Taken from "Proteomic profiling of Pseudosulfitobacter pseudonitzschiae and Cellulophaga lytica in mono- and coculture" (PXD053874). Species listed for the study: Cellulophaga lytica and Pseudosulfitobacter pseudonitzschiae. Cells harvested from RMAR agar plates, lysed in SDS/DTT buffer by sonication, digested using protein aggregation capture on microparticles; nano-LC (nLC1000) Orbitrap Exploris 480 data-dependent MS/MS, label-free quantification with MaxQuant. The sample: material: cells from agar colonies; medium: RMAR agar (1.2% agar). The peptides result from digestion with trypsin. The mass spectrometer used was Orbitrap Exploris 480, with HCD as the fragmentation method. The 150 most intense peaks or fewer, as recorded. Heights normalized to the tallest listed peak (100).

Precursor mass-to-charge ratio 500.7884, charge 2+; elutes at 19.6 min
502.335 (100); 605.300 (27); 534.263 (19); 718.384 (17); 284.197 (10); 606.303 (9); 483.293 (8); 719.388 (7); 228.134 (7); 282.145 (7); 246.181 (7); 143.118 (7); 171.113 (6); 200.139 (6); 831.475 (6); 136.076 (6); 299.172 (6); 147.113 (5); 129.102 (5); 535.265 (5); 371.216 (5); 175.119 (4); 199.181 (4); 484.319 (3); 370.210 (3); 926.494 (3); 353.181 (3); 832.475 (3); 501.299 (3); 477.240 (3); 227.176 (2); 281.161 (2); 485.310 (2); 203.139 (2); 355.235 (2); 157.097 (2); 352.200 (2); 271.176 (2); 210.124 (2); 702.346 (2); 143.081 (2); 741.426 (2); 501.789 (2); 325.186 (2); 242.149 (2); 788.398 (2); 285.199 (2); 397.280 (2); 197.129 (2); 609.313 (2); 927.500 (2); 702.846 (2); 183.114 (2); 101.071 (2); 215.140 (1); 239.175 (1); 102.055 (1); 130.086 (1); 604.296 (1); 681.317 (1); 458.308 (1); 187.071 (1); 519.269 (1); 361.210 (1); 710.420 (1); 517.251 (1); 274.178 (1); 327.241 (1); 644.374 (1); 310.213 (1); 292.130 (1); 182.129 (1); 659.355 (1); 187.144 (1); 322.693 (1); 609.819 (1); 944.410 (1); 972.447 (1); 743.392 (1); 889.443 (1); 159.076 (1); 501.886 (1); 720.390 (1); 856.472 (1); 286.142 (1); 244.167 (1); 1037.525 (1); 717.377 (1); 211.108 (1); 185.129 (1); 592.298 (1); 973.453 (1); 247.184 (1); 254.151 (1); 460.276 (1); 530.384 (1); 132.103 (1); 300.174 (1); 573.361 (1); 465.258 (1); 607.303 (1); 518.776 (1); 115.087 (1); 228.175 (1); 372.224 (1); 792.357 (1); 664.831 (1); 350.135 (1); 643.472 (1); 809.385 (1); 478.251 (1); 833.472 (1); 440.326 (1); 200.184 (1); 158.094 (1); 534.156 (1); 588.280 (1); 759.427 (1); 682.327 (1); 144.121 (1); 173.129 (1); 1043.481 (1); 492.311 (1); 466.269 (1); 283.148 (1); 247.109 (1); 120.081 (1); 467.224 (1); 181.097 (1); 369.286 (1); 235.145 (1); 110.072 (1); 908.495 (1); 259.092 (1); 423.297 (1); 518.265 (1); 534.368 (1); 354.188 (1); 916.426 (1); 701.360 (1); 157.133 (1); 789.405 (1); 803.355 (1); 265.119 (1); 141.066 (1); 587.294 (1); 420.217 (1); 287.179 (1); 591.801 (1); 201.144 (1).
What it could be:
* AVLLSPDGTK - 90%
PTMs: none
Theoretical neutral mass: 999.5601 Da
Intensity explained: 10%
Residues whose order the peaks leave open: A1-V2, S5-T9
Peak annotations:
129.10 y1-H2O
130.09 y1-NH3
143.12 a2
144.12 a2 isotope
147.11 y1
171.11 b2
284.20 b3
285.20 b3 isotope
369.29 a4
397.28 b4
604.30 y6
717.38 y7